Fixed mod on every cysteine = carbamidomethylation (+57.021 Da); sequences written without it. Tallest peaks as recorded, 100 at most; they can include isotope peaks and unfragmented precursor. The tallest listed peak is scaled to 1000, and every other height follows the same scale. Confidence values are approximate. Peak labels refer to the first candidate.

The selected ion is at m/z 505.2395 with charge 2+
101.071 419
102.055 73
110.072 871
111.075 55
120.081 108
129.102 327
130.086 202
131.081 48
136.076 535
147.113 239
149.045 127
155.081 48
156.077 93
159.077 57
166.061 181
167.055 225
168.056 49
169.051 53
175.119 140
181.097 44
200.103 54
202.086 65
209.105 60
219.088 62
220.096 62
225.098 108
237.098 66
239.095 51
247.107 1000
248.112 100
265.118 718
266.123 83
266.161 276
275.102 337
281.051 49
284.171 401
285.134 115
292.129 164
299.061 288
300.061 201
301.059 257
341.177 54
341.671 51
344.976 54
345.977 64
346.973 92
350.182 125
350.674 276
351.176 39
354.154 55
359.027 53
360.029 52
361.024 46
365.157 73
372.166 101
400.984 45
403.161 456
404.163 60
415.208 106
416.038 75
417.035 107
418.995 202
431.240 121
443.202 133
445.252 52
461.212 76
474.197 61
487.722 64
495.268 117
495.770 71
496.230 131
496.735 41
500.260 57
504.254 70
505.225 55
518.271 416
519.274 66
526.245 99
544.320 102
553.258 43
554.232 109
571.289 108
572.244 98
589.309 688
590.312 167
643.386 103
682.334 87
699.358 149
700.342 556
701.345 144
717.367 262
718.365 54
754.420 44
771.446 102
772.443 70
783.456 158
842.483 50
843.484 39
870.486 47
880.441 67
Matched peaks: 110.072 (immonium H) | 265.118 (a(2)) | 589.309 (y(5)) | 700.342 (y(6)-NH3) | 136.076 (immonium Y) | 403.161 (b(3)-H2O) | 101.071 (immonium Q) | 518.271 (y(4)) | 284.171 (y(2)) | 275.102 (b(2)-H2O) | 129.102 (y(1)-H2O) | 350.674 (y(6)-NH3^2+) | 266.161 (y(2)-H2O) | 717.367 (y(6)) | 147.113 (y(1)) | 130.086 (y(1)-NH3) | 590.312 (y(5) 13C) | 292.129 (int. YQ) | 699.358 (y(6)-H2O) | 701.345 (y(6)-NH3 13C) | 443.202 (int. ASFH) | 496.230 (precursor-H2O^2+) | 350.182 (y(6)-H2O^2+) | 431.240 (y(3)) | 285.134 (int. FH) | 120.081 (immonium F) | 372.166 (int. SFH) | 266.123 (a(2) 13C) | 102.055 (a(1)) | 519.274 (y(4) 13C) | 474.197 (b(4)-H2O) | 404.163 (b(3)-H2O 13C) | 500.260 (y(4)-H2O) | 159.077 (int. AS) | 111.075 (immonium H 13C) | 354.154 (int. SFH-H2O) | 718.365 (y(6) 13C) | 200.103 (int. QA) | 131.081 (int. AS-CO) | 496.735 (precursor-H2O^2+ 13C) | 351.176 (y(6)-NH3^2+ 13C)
Interpretation: EYQASFHK
Estimated confidence: 99%
PTMs: none
Chemical formula: C46H64N12O14
Precursor mass error: -2.0 ppm
Share of listed intensity explained: 60%
Protein's organism: Homo sapiens

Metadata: This sample is of Homo sapiens origin. Enzymatic digestion was performed using trypsin. The fragments were produced by HCD.